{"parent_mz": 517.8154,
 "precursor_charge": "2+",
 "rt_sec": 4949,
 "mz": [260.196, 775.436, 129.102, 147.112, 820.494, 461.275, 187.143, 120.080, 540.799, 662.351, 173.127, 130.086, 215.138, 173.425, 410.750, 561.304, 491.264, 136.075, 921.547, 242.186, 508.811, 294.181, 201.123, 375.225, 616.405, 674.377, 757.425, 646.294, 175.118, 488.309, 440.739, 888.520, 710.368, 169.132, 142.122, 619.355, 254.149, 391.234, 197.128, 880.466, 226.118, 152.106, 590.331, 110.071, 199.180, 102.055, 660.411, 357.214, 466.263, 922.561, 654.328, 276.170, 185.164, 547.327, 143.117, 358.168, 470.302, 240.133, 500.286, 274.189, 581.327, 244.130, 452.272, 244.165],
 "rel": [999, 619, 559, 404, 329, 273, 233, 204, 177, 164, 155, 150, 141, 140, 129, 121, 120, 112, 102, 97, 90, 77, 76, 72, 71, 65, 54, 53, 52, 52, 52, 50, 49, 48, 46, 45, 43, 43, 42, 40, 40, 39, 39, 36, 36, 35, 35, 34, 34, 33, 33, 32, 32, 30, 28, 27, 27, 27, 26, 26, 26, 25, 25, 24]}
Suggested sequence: LTGFKIDIK
P(correct): 0.99
Share of listed intensity explained: 69%
Cleavages seen: 7 of 8
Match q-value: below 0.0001
Residues whose order the peaks leave open: G3-F4
Matched peaks:
120.080 → imm. F
129.102 → y1-H2O
130.086 → y1-NH3
147.112 → y1
187.143 → a2
197.128 → b2-H2O
215.138 → b2
242.186 → y2-H2O
244.165 → a3
254.149 → b3-H2O
260.196 → y2
276.170 → internal FK
357.214 → y3-H2O
375.225 → y3
410.750 → y7 2+
452.272 → y8-H2O 2+
461.275 → y8 2+
470.302 → y4-H2O
488.309 → y4
508.811 → parent-H2O 2+
547.327 → b5
616.405 → y5
660.411 → b6
757.425 → b7-H2O
775.436 → b7
820.494 → y7
888.520 → b8
921.547 → y8

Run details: The sample: material: cell lysate; treatment: vehicle (DMSO); time: 4 h. Enzyme used for proteolysis: trypsin. The measurements were made on Orbitrap Fusion.